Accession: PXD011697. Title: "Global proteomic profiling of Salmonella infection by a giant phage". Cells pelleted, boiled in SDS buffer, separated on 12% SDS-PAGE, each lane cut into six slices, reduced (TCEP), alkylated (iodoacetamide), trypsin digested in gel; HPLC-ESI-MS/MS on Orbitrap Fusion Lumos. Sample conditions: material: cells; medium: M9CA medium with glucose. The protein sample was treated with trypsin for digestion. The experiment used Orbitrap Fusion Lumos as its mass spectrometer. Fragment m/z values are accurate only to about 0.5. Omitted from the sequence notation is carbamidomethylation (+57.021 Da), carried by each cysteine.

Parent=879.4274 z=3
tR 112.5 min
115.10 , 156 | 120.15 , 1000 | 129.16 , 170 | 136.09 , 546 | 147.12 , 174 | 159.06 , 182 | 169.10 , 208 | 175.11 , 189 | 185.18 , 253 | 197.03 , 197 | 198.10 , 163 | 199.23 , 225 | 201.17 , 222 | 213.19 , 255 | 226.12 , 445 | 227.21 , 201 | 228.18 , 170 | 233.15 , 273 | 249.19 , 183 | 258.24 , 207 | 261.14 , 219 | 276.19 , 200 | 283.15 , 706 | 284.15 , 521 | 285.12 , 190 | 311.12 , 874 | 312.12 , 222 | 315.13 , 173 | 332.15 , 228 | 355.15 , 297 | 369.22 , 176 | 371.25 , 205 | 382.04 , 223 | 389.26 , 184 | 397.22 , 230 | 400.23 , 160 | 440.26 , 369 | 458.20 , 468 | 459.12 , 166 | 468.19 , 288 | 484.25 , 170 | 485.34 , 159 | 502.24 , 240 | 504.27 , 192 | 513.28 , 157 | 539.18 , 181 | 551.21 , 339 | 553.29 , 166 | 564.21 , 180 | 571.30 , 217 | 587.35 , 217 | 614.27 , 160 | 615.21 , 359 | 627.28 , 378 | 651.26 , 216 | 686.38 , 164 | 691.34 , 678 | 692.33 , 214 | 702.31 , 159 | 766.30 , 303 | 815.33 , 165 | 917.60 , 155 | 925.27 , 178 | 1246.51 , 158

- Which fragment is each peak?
  y1 147.12
y2 276.19
y4 504.27
y5 651.26
y6 766.30
y11^2+ 691.34
b2 311.12
b3 458.20
b4 571.30
b8 925.27
y1-H2O 129.16
b4-H2O 553.29
a2 283.15
y7^2+ or b3-H2O 440.26
Imm-F 120.15
Imm-Y 136.09
b3 isotope 459.12

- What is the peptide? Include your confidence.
  FYFIAPDALAM(ox)PQYILDM(ox)LDEK (0.99)

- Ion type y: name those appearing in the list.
  y1, y2, y4, y5, y6 and y11.